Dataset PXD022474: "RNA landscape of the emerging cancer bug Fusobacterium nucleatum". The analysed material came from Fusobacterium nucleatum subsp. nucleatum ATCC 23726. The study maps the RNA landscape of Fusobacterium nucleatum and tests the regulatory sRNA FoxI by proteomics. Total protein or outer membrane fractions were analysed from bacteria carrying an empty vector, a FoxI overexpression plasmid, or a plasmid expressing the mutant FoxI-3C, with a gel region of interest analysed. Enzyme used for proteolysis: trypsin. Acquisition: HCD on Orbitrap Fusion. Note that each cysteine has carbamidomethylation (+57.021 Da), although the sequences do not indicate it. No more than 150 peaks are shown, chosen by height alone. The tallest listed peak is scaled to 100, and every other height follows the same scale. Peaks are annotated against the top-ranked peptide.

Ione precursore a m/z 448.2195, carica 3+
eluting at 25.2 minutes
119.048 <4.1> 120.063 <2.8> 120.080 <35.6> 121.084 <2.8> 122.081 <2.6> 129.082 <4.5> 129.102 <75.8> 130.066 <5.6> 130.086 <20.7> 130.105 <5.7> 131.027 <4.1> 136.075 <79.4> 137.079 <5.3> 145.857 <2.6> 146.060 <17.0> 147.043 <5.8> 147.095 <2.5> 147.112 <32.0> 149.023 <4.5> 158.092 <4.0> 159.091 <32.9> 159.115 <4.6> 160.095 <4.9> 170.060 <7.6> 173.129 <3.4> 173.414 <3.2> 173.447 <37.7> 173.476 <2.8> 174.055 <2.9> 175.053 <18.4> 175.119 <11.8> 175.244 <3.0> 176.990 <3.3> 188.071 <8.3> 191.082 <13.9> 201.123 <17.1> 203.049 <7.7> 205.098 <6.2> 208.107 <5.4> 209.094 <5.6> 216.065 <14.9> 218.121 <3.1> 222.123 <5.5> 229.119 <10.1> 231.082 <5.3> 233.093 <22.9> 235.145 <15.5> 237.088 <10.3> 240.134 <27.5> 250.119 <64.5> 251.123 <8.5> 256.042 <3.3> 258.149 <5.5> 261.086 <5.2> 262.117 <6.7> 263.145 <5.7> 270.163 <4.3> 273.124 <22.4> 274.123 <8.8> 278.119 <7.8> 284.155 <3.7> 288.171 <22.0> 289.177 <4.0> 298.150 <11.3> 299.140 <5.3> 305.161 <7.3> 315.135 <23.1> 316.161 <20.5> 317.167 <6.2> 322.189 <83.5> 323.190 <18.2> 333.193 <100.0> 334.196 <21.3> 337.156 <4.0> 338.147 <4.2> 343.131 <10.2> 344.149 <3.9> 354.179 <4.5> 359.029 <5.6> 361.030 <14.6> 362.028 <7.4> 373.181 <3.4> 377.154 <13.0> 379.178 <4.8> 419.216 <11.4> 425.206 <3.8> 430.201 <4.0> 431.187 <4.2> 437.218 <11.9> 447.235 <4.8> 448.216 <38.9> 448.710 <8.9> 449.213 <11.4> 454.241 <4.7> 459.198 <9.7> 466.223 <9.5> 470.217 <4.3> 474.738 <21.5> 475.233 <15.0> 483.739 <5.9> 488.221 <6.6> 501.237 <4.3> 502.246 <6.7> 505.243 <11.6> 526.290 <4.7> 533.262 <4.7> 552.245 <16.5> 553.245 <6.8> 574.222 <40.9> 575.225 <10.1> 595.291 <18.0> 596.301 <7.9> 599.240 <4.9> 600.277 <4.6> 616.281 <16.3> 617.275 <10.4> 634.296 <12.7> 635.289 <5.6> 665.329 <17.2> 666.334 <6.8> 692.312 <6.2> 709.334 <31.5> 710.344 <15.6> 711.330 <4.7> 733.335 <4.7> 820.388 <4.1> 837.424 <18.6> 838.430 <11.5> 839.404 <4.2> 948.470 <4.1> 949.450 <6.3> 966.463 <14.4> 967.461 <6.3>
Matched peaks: imm. F (120.080), imm. F isotope (121.084), y1-H2O (129.102), y1-NH3 (130.086), y1-H2O isotope (130.105), imm. Y (136.075), imm. Y isotope (137.079), y1 (147.112), imm. W (159.091), imm. W isotope (160.095), VE-CO internal (201.123), VE internal (229.119), a2 (250.119), a2 isotope (251.123), b2-NH3 (261.086), NF internal (262.117), b2 (278.119), y4^2+ (298.150), y2-NH3 (316.161), y2-NH3 isotope (317.167), y2 (333.193), y2 isotope (334.196), y6^2+ (419.216), y3-H2O (430.201), y3-NH3 (431.187), y7-H2O^2+ (474.738), y7-NH3^2+ (475.233), y7^2+ (483.739), b4-H2O (488.221), KNFD internal (505.243), y8^2+ (533.262), y4 (595.291), y5-NH3 (692.312), y5 (709.334), y6-NH3 (820.388), y6 (837.424), y6 isotope (838.430), y7-H2O (948.470), y7-NH3 (949.450), y7 (966.463), y7 isotope (967.461)
Potential peptides:
1. NYVEKNFDWK, probability 99%
Modifications: none
Formula: C63H87N15O18
Precursor mass error: +1.0 ppm
Explained intensity: 46%
Bond coverage: 7 of 9
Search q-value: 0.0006
Precursor neutral mass: 1341.637 Da
Order taken from the database: N1-Y2, F7-D8